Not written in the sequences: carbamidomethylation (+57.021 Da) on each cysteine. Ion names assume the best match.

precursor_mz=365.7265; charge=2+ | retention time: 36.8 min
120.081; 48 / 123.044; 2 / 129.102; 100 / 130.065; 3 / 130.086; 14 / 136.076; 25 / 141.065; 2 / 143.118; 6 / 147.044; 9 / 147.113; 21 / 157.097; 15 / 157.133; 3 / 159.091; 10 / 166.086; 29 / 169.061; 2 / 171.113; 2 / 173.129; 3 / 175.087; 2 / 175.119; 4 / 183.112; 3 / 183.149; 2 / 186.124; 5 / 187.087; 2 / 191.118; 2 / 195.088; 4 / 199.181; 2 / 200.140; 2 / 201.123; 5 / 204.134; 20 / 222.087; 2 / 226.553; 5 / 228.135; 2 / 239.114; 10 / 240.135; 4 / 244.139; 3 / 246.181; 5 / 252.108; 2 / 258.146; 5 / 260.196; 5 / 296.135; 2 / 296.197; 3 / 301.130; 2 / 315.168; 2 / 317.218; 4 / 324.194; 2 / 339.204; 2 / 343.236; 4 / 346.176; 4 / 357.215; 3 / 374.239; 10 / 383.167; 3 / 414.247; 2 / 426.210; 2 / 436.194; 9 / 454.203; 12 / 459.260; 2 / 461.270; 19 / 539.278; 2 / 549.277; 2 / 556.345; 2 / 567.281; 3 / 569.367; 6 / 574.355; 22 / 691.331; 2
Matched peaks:
mz,ion
147.11,y1 +K
204.13,y2 +G
317.22,y3 +I
374.24,y4 +G
461.27,y5 +S
574.36,y6 +L
157.10,b2 +GV
357.22,b4 +LS
130.09,y1-NH3
186.12,y2-H2O
556.35,y6-H2O
339.20,b4-H2O
129.10,a2
143.12,internal GI-CO
171.11,internal GI
173.13,internal LS-CO
183.11,internal LS-H2O
201.12,internal LS
228.14,internal GIG
240.14,internal LSG-H2O
258.15,internal LSG
315.17,internal SGIG
Candidate peptides: {"GVLSGIGK": 0.99}
Formula: C32H59N9O10 | Matched intensity: 52% | Backbone bonds with an ion: 6 of 7 | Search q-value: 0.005 | From protein: CTP synthase (pyrG, H9UB52) | Position in protein: 11-18 | Taxon: Fervidobacterium pennivorans | Neutral mass: 729.438 Da | Stretches of unproven order: G1-V2

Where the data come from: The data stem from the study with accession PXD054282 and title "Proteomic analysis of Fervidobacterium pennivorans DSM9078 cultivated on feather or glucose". Derived from Fervidobacterium pennivorans DSM 9078. The sample: strain: DSM 9078; genome: CP003260. The sample was digested using trypsin. Acquisition was done on Orbitrap Exploris 480.